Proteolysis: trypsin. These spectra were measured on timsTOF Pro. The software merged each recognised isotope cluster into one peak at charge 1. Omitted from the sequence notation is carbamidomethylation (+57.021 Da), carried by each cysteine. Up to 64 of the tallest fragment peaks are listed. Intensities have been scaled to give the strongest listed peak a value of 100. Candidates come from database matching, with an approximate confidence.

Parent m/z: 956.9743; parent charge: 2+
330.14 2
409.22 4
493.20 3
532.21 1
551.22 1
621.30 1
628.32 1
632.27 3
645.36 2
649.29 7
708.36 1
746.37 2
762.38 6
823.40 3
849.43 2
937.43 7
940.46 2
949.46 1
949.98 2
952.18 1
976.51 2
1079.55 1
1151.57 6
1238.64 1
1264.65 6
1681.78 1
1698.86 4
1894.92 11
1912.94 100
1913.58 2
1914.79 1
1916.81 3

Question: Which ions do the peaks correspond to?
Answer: 1912.94 is prec, 937.43 is y8, 649.29 is b6, 762.38 is b7, 1264.65 is y10, 1151.57 is y9, 409.22 is y3, 823.40 is y7, 493.20 is b4, 632.27 is b6-NH3, 330.14 is b3, 976.51 is b8, 849.43 is y14²⁺, 708.36 is y6, 621.30 is a6, 532.21 is b5-H2O

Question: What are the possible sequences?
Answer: SQNYGVLK(+86.04)NDEGIAYR [90%]

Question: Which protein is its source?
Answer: Peroxiredoxin-2 (Prdx2, Q61171), residues 112 to 127.